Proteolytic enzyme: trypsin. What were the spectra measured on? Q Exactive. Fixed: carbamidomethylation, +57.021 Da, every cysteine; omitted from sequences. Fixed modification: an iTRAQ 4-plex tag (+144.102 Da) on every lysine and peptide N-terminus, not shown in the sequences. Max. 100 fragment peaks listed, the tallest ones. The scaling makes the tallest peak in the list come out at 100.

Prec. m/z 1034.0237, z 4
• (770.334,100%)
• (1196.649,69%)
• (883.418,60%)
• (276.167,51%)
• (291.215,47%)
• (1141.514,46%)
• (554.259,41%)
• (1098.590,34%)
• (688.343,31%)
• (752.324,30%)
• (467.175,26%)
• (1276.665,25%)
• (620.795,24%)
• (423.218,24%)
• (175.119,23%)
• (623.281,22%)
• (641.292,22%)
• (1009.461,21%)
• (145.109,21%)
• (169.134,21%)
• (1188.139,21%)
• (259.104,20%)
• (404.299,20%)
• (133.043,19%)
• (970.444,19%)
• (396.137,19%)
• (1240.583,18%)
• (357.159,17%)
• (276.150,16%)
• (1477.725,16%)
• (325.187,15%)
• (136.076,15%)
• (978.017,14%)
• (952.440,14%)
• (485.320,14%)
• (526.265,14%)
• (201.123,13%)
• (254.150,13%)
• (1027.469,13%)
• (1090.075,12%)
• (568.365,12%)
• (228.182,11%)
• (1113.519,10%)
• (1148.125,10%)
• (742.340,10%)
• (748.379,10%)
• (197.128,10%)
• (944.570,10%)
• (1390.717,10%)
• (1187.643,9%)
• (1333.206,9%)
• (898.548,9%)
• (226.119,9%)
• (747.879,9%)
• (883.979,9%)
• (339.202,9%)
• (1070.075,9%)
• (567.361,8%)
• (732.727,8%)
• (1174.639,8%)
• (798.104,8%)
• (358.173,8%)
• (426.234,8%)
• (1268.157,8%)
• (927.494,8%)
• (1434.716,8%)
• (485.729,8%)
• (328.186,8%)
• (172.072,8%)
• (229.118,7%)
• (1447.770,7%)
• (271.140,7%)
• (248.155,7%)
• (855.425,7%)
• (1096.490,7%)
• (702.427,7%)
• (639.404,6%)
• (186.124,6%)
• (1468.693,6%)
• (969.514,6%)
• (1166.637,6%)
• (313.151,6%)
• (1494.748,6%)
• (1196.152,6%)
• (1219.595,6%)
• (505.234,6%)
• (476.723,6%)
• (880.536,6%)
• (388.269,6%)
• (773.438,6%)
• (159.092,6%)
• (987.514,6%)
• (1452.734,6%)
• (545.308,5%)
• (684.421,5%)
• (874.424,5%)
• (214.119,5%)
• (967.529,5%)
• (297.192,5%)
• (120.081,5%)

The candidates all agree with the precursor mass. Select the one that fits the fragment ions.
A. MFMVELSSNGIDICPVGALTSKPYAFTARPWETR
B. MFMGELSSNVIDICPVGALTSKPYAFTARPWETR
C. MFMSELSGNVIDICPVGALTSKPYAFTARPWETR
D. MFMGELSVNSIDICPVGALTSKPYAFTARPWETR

C (MFMSELSGNVIDICPVGALTSKPYAFTARPWETR).

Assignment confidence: 99%
Peaks accounted for: 120.081 = imm F | 133.043 = imm C(cam) | 136.076 = imm Y | 145.109 = cleaved tag | 159.092 = imm W | 169.134 = int PV-CO | 172.072 = int GN | 175.119 = y1 | 186.124 = int NV-CO | 197.128 = int PV | 201.123 = int LS | 214.119 = int NV | 229.118 = int ID | 248.155 = a1 | 254.150 = int PVG | 259.104 = int SGN | 271.140 = int GNV | 276.150 = b1 | 276.167 = y2 | 325.187 = int PVGA | 328.186 = int VID | 357.159 = int CPV | 358.173 = int SGNV | 423.218 = b2 | 526.265 = a3 | 554.259 = b3 | 623.281 = b4-H2O | 641.292 = b4 | 688.343 = y5 | 732.727 = y18+++ | 742.340 = a5 | 747.879 = y12++ | 748.379 = y12++ iso1 | 752.324 = b5-H2O | 770.334 = b5 | 798.104 = y20+++ | 855.425 = a6 | 883.418 = b6 | 883.979 = y13++ | 927.494 = y14++ | 952.440 = b7-H2O | 970.444 = b7 | 978.017 = y15++ | 1009.461 = b8-H2O | 1027.469 = b8 | 1070.075 = y17++ | 1090.075 = y18-NH3++ | 1098.590 = y18++ | 1113.519 = a9 | 1141.514 = b9 | 1148.125 = y19++ | 1187.643 = y20-H2O++ | 1188.139 = y20-NH3++ | 1196.649 = y20++ | 1240.583 = b10 | 1268.157 = y21-NH3++ | 1276.665 = y21++ | 1333.206 = y22++ | 1390.717 = y23++ | 1468.693 = b12 | 1477.725 = y12-NH3 | 1494.748 = y12